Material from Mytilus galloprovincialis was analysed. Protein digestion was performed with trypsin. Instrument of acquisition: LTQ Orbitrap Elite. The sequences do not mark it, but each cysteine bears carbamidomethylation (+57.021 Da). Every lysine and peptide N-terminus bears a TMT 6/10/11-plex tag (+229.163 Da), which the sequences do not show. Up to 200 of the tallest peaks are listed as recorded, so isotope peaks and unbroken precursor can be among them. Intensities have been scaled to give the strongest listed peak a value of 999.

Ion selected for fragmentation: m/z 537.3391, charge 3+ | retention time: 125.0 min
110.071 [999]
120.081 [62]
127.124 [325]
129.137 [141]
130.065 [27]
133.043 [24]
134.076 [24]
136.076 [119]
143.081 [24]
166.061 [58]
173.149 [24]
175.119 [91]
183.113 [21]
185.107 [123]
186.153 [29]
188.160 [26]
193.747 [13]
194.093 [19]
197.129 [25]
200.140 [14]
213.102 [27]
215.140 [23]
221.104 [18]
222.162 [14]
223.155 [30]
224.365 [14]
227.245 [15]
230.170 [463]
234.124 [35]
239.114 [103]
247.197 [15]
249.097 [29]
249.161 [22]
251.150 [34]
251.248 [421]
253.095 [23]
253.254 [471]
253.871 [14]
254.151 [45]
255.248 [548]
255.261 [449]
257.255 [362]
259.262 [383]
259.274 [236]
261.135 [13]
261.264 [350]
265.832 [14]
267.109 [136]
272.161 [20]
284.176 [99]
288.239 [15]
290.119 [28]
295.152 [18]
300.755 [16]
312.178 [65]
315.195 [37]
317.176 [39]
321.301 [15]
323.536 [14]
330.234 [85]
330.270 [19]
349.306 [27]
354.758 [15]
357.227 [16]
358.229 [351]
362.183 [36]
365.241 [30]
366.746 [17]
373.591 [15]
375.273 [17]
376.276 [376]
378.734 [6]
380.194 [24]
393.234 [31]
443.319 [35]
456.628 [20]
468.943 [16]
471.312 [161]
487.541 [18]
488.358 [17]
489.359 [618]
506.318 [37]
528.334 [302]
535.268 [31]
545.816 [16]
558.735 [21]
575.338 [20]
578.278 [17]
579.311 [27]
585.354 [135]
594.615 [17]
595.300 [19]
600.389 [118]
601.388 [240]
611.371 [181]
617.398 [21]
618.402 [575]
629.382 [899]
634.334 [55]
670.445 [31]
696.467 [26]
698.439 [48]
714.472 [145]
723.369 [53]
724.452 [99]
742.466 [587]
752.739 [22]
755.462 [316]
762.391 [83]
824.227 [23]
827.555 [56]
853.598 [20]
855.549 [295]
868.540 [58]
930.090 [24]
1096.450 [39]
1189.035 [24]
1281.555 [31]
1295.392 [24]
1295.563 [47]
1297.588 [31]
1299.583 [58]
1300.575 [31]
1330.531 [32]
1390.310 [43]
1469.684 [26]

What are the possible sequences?
1. QIGTLLHELK (almost certain, 99%)

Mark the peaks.
- 110.071: H immonium
- 127.124: reporter
- 129.137: reporter
- 197.129: internal TL-H2O
- 215.140: internal TL
- 223.155: internal LH-CO
- 230.170: tag ion
- 239.114: internal HE-CO
- 249.097: internal HE-H2O
- 251.150: internal LH
- 254.151: internal IGT-H2O
- 267.109: internal HE
- 272.161: internal IGT
- 330.234: a1
- 358.229: b1
- 362.183: internal LHE-H2O
- 376.276: y1
- 380.194: internal LHE
- 443.319: a2
- 471.312: b2
- 489.359: y2
- 528.334: b3
- 600.389: y3-H2O
- 601.388: a4
- 611.371: b4-H2O
- 618.402: y3
- 629.382: b4
- 714.472: a5
- 724.452: b5-H2O
- 742.466: b5
- 755.462: y4
- 827.555: a6
- 855.549: b6
- 868.540: y5

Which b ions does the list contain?
b1, b2, b3, b4, b5 and b6.

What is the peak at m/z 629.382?
m/z 629.382 is labelled b4, which refers to the first 4 residues (QIGT), charge 1+.

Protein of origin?
Acetyl-CoA acyltransferase 1 (MGAL_10B056390, A0A8B6GH19), residues 453 to 462 (shared; other genes: 1).